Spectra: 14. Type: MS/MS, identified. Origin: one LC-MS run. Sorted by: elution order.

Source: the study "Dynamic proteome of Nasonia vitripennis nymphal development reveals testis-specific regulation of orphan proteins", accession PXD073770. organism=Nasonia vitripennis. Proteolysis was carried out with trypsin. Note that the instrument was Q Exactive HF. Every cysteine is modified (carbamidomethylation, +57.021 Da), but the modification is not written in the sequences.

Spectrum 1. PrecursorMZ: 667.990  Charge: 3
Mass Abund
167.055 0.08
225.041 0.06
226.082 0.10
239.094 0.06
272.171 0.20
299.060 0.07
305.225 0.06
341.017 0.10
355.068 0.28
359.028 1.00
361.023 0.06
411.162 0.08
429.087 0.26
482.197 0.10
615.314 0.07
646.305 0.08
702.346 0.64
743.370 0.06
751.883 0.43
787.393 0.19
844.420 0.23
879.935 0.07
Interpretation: ENANAVGNNAQQHPREPR, fairly high, 90%
Fragment assignments:
mz,ion
702.346,y12++
751.883,y13++
844.420,y15++
272.171,y2
787.393,y14++
482.197,b5-H2O
226.082,b2-H2O
411.162,b4-H2O
879.935,y16++
743.370,y13-NH3++

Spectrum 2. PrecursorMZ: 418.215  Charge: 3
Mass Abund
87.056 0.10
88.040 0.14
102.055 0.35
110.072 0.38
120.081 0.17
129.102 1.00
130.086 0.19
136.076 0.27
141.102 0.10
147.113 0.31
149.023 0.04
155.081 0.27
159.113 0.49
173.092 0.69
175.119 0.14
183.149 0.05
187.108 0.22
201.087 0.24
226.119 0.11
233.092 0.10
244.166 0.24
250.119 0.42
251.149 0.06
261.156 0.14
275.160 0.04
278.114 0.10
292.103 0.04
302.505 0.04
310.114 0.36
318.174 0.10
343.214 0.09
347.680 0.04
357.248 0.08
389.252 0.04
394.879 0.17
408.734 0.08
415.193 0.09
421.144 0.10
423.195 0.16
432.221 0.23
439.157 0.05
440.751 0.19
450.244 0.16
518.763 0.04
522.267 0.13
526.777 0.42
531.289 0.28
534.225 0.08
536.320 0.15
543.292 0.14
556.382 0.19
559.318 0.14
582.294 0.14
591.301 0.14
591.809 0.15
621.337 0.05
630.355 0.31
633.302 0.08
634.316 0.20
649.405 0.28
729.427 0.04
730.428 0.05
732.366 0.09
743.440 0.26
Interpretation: AEDGHLVVNGNK, high, 99%
Fragment assignments:
mz,ion
129.102,y1-H2O
173.092,a2
526.777,y10++
110.072,imm(H)
310.114,int DGH
102.055,imm(E)
630.355,y6
147.113,y1
531.289,y5
743.440,y7
201.087,b2
432.221,y4
130.086,y1-NH3
440.751,y8++
423.195,int DGHL
591.301,y11++
582.294,y11-H2O++
261.156,y2
88.040,imm(D)
318.174,y3
87.056,imm(N)
415.193,y4-NH3
439.157,int EDGH

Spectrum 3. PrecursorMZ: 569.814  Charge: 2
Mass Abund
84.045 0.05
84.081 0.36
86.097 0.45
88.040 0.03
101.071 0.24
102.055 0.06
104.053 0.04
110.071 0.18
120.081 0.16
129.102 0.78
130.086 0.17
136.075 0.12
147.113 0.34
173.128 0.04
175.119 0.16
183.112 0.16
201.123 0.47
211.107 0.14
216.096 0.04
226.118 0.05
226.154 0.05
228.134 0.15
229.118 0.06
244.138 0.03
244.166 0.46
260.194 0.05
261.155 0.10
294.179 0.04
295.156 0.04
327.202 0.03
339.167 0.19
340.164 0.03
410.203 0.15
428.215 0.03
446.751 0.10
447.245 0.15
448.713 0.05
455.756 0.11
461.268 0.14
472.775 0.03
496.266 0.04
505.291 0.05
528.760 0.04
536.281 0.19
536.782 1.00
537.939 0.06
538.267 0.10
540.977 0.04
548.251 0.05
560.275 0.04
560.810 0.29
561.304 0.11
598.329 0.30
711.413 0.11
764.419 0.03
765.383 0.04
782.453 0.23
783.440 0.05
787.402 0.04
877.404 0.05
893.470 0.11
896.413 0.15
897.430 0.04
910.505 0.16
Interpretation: EVQAIHSINK, high, 99%
Fragment assignments:
mz,ion
129.102,y1-H2O
201.123,a2
86.097,imm(L/I)
84.081,imm(K-NH3)
147.113,y1
598.329,y5
560.810,precursor-H2O++
101.071,imm(Q)
782.453,y7
339.167,b3-H2O
110.071,imm(H)
130.086,y1-NH3
910.505,y8
228.134,int VQ
410.203,b4-H2O
447.245,y8-NH3++
461.268,y4
211.107,b2-H2O
455.756,y8++
561.304,precursor-NH3++
711.413,y6
893.470,y8-NH3
261.155,y2
446.751,y8-H2O++
229.118,b2
102.055,a1
505.291,y9++
84.045,imm(E-H2O)
765.383,b7
428.215,b4

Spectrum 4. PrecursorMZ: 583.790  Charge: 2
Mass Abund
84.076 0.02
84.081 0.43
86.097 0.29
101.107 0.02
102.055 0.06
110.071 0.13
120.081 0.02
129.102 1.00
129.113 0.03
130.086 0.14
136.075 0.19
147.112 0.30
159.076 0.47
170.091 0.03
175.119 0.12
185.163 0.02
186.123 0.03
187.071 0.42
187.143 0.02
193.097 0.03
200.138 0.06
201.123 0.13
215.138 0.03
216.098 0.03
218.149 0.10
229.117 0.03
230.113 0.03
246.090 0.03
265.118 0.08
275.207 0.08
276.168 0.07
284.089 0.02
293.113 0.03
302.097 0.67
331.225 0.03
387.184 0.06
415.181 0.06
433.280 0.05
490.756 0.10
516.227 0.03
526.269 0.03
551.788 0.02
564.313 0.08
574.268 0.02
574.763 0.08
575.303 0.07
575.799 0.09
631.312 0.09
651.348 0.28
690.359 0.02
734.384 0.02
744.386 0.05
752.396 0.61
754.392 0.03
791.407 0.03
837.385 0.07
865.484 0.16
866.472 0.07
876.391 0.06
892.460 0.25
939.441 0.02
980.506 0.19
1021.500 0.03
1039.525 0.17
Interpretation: DADLTSMSAKK, high, 99%
Fragment assignments:
mz,ion
129.102,y1-H2O
302.097,b3
752.396,y7
159.076,a2
84.081,imm(K-NH3)
187.071,b2
147.112,y1
86.097,imm(L/I)
651.348,y6
980.506,y9
865.484,y8
130.086,y1-NH3
201.123,int DL-CO
490.756,y9++
275.207,y2
564.313,y5
200.138,int AK
415.181,b4
387.184,a4
433.280,y4
215.138,int LT
516.227,b5
229.117,int DL
734.384,y7-H2O
187.143,int LT-CO
284.089,b3-H2O
101.107,imm(K)

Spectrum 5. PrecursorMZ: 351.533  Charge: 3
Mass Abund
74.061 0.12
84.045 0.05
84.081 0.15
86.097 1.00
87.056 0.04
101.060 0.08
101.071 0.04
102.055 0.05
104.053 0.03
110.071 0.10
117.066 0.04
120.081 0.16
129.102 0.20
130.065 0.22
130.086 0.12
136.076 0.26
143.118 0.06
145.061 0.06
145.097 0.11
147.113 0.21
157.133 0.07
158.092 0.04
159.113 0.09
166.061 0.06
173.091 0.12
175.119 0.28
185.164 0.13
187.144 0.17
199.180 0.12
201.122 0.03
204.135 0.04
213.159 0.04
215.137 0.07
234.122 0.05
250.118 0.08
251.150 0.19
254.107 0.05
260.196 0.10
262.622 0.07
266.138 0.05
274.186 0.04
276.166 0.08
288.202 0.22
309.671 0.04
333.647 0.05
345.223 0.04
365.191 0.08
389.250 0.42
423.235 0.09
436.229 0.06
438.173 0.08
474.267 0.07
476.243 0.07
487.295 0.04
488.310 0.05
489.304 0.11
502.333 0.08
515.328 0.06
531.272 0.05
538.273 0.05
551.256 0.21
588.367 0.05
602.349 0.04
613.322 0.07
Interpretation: IHNADITLR, high, 99%
Fragment assignments:
mz,ion
86.097,imm(L/I)
389.250,y3
175.119,y1
288.202,y2
551.256,b5
251.150,b2
74.061,imm(T)
110.071,imm(H)
365.191,b3
502.333,y4
438.173,int HNAD
436.229,b4
158.092,y1-NH3
87.056,imm(N)

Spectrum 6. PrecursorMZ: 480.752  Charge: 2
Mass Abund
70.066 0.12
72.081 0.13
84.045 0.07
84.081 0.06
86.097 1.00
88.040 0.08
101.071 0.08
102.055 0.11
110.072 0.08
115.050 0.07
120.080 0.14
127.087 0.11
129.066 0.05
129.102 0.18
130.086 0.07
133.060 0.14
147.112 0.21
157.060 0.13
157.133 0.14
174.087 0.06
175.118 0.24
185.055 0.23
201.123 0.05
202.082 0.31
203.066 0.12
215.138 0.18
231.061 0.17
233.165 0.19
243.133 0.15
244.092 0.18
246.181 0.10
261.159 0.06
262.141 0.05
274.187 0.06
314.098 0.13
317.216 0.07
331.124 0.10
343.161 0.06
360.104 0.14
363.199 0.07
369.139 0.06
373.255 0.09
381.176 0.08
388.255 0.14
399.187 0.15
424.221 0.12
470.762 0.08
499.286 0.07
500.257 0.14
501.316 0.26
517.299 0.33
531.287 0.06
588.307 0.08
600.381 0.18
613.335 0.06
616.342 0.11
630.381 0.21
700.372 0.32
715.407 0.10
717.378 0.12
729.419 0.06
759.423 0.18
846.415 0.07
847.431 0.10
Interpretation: SNELEAAVK, high, 99%
Fragment assignments:
mz,ion
86.097,imm(L/I)
517.299,y5
202.082,b2
185.055,b2-NH3
147.112,y1
630.381,y6
759.423,y7
129.102,y1-H2O
388.255,y4
72.081,imm(V)
314.098,b3-NH3
102.055,imm(E)
246.181,y2
331.124,b3
84.045,imm(E-H2O)
317.216,y3
499.286,y5-H2O
130.086,y1-NH3
84.081,imm(K-NH3)
174.087,a2

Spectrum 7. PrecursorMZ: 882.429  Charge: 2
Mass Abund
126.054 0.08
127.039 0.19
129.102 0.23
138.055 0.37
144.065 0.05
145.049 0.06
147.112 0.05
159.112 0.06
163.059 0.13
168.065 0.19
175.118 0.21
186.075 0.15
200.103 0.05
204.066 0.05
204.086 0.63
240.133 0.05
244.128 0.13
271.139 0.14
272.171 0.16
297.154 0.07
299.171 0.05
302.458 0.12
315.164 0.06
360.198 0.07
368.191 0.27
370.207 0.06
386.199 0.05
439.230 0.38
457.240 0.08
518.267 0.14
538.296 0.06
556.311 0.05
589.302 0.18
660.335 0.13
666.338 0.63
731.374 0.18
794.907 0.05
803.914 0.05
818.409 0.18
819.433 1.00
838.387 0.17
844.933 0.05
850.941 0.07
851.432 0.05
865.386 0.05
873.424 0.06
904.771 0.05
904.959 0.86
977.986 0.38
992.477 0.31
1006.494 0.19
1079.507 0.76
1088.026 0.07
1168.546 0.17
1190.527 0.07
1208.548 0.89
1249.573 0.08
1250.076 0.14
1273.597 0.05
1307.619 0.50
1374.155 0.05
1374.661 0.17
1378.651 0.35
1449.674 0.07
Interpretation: SVGAAAVESSSSAAASAGGAR, high, 99%
Fragment assignments:
mz,ion
1208.548,y14
1079.507,y13
1307.619,y15
439.230,b6-H2O
1378.651,y16
992.477,y12
368.191,b5-H2O
175.118,y1
589.302,y7
731.374,y9
818.409,y10
271.139,int GAAA
518.267,y6
660.335,y8
244.128,b3
457.240,b6
297.154,b4-H2O
360.198,y4
1190.527,y14-H2O
1449.674,y17
315.164,b4
159.112,a2
538.296,b7-H2O
873.424,precursor-H2O++
386.199,b5
556.311,b7
299.171,int VGAA
200.103,int GAA

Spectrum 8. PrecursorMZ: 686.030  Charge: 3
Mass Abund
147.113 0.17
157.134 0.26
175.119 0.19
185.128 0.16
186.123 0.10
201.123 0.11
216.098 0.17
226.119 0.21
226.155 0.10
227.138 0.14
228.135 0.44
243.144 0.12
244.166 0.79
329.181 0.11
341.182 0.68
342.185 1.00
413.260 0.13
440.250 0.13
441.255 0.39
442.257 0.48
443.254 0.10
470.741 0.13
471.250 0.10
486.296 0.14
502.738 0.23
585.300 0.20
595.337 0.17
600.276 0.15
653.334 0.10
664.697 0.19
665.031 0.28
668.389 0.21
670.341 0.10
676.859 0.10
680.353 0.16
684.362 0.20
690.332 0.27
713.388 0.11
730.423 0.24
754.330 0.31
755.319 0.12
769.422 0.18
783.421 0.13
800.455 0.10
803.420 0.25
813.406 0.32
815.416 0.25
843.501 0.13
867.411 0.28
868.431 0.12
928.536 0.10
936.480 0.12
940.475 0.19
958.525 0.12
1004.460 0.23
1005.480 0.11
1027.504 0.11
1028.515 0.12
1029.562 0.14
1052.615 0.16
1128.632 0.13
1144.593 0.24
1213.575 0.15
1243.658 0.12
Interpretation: ALNKDQVIAVHINNGFM[+15.9949]R, fairly high, 90%
Fragment assignments:
mz,ion
754.330,y6
665.031,precursor-CH4SO+++ isotope
867.411,y7
690.332,y6-CH4SO
157.134,a2
803.420,y7-CH4SO
815.416,y14++
1004.460,y8
502.738,y8++
664.697,precursor-CH4SO+++
940.475,y8-CH4SO
175.119,y1
769.422,b7
595.337,b11++
680.353,precursor-NH3+++
185.128,b2
1052.615,b10
470.741,y8-CH4SO++
936.480,y16++
670.341,b6
653.334,b6-NH3
Apparently also in the isolation window: KNDINVEVDADLNLNNKK (3+, m/z 686.03): y1 147.113, b2 243.144, b5 585.300, b6 684.362, y6 730.423, b7 813.406, y7 843.501, y8 958.525, b9 1027.504, y9 1029.562, y10 1144.593, b11 1213.575, y11 1243.658

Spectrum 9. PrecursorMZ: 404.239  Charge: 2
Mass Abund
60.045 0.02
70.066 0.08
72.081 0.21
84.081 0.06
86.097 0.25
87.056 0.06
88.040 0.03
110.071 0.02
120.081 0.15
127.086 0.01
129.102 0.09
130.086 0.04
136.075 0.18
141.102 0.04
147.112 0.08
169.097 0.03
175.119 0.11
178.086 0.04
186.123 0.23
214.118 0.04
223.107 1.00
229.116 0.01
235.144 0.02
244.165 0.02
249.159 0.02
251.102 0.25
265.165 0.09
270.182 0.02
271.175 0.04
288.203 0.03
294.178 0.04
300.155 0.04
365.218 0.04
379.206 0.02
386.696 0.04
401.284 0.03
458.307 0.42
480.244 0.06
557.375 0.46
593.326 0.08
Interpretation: SYVGLLR, high, 99%
Fragment assignments:
mz,ion
223.107,a2
557.375,y5
458.307,y4
86.097,imm(L/I)
251.102,b2
72.081,imm(V)
136.075,imm(Y)
175.119,y1
271.175,y2-NH3
288.203,y2
401.284,y3
60.045,a1
270.182,int VGL

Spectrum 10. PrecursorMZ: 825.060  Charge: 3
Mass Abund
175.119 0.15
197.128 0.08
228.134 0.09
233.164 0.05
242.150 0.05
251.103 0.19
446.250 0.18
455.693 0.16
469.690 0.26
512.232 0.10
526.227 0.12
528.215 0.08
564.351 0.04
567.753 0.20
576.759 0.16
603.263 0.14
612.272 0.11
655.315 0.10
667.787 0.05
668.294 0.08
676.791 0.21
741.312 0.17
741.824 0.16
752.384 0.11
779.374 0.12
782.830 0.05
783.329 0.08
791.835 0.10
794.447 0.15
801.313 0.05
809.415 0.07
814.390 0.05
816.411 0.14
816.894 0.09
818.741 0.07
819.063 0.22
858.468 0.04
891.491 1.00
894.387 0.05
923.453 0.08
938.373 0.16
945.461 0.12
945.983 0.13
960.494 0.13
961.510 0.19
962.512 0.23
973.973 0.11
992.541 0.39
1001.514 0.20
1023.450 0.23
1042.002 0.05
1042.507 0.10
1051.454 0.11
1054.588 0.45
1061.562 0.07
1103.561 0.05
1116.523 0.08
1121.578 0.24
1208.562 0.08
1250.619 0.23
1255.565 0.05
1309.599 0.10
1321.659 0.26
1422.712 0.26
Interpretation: FDQHSGEHLTAEETPTEYLIR, high, 99%
Fragment assignments:
mz,ion
891.491,y7
992.541,y8
1422.712,y12
1321.659,y11
469.690,b8++
1121.578,y9
1250.619,y10
819.063,precursor-H2O+++
676.791,b12++
567.753,b10-H2O++
446.250,y7++
741.312,b13++
938.373,b8
576.759,b10++
175.119,y1
794.447,y6
603.263,b11-H2O++
526.227,b9++
612.272,b11++
1051.454,b9
791.835,b14++
1042.507,y18++ isotope
668.294,b12-NH3++
783.329,b14-NH3++
528.215,b4
801.313,b7
667.787,b12-H2O++
1042.002,y18++
782.830,b14-H2O++
1103.561,y9-H2O
564.351,y4

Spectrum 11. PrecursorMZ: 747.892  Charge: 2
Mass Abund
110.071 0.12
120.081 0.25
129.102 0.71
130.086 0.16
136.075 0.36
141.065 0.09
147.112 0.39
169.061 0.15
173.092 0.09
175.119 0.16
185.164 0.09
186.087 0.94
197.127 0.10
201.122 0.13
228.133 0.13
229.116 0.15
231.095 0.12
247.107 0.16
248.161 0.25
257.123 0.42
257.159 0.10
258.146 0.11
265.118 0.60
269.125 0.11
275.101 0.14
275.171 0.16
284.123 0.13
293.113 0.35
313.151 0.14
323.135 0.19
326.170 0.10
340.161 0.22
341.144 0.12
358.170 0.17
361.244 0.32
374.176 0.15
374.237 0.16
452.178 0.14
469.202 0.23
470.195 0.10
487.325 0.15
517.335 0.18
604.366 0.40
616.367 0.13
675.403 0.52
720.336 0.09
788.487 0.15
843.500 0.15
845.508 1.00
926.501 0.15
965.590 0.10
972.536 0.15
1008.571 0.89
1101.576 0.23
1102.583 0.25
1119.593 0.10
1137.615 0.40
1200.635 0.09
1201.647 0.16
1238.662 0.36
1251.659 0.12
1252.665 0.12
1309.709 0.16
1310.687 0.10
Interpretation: ANATEYGLASGVLTK, high, 99%
Fragment assignments:
mz,ion
845.508,y9
186.087,b2
1008.571,y10
129.102,y1-H2O
265.118,int EY-CO
675.403,y7
257.123,b3
1137.615,y11
604.366,y6
147.112,y1
136.075,imm(Y)
1238.662,y12
293.113,int EY
361.244,y3
248.161,y2
469.202,b5-H2O
340.161,b4-H2O
517.335,y5
358.170,b4
130.086,y1-NH3
1309.709,y13
169.061,b2-NH3
788.487,y8
275.101,int EY-H2O
341.144,b4-NH3
231.095,int TE
173.092,int AT

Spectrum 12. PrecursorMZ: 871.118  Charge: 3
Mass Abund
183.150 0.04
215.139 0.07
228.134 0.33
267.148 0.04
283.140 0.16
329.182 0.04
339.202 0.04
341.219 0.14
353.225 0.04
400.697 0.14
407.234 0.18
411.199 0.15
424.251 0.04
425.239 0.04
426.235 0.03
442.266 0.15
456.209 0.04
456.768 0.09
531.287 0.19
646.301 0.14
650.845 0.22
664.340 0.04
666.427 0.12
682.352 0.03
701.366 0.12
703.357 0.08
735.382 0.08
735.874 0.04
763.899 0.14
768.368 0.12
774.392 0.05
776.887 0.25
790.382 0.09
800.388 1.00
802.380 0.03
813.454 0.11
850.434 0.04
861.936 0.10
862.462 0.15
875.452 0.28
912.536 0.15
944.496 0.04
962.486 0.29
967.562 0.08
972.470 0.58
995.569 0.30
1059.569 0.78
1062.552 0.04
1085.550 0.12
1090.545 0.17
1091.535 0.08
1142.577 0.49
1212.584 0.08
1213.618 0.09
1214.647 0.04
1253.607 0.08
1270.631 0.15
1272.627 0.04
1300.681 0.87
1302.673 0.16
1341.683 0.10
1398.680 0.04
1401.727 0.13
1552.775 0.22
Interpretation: RPVSLIM[+15.9949]VM[+15.9949]PGQQGLTAPGDNLER, high, 99%
Fragment assignments:
mz,ion
800.388,y7
1059.569,b9
972.470,y9
1142.577,y11
228.134,int NL
995.569,b9-CH4SO
776.887,y15++
1552.775,y15
531.287,y4
407.234,b7++
283.140,int PGQ
912.536,b8
1270.631,y12
411.199,int PGQQ
763.899,b14++
400.697,y7++
1085.550,y10
768.368,y15-NH3++
666.427,b6
813.454,b7
1341.683,b12
456.768,b8++
1253.607,y12-NH3
735.382,b13++
215.139,int LT
353.225,b3
1398.680,y13

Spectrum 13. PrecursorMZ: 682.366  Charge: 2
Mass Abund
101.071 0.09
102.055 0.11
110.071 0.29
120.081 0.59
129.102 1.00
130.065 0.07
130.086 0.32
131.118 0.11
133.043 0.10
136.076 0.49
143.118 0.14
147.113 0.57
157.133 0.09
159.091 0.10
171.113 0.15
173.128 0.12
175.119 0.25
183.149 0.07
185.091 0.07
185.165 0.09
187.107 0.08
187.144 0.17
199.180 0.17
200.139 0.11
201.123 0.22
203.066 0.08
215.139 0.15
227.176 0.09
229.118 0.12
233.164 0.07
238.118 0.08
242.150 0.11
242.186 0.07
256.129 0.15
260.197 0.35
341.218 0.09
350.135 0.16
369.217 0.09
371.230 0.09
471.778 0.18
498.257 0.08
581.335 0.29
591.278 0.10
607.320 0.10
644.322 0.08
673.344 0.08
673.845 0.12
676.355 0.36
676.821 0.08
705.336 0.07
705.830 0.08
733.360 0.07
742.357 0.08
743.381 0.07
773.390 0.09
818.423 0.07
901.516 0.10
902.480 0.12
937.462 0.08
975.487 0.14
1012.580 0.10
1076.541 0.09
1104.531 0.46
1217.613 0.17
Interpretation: SDFINRIEELK, high, 99%
Fragment assignments:
mz,ion
129.102,y1-H2O
120.081,imm(F)
147.113,y1
1104.531,b9
260.197,y2
130.086,y1-NH3
581.335,y9++
1217.613,b10
350.135,b3
975.487,b8
673.845,precursor-NH3++
102.055,imm(E)
901.516,y7
1076.541,a9
371.230,y3-H2O
203.066,b2
733.360,b6
242.186,y2-H2O

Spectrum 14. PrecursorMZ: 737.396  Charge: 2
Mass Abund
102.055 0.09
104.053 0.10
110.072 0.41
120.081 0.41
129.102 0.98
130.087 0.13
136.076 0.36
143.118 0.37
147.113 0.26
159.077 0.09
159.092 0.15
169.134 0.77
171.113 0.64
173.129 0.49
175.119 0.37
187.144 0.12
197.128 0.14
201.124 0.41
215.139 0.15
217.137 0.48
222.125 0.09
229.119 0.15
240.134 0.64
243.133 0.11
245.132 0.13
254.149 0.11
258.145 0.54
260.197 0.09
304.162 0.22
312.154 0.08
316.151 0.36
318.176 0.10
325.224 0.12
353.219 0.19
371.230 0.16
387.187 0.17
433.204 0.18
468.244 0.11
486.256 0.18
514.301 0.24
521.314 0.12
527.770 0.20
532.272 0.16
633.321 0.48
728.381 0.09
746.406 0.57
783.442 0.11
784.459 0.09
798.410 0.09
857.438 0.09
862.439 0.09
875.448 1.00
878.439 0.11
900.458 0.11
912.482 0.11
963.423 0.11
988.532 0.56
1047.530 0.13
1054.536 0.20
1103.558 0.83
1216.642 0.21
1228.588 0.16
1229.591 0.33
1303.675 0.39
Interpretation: VASLDIELTVEER, high, 99%
Fragment assignments:
mz,ion
875.448,y7
1103.558,y9
171.113,b2
240.134,b3-H2O
746.406,y6
988.532,y8
258.145,b3
173.129,int SL-CO
633.321,y5
201.124,int SL
1303.675,y11
175.119,y1
143.118,a2
316.151,int SLD
304.162,y2
1216.642,y10
353.219,b4-H2O
486.256,b5
433.204,y3
387.187,int ASLD
371.230,b4
532.272,y4
215.139,int LT
229.119,int LD
197.128,int LT-H2O
187.144,int LT-CO
468.244,b5-H2O
243.133,int IE
857.438,y7-H2O
159.077,int AS
102.055,imm(E)
728.381,b7